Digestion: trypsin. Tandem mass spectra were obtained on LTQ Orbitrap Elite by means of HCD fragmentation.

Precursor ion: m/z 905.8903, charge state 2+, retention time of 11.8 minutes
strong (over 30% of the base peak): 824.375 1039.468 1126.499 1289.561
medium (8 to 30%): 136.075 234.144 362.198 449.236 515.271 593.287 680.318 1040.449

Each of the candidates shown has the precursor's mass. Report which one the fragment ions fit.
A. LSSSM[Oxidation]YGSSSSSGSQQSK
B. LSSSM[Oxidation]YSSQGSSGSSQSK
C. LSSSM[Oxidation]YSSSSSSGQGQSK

(B)

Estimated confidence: near certain
Fragment matches: 136.08 = immonium Y, 234.14 = y2, 362.20 = y3, 449.24 = y4, 593.29 = y6, 680.32 = y7, 824.38 = y9, 1039.47 = y11, 1126.50 = y12, 1289.56 = y13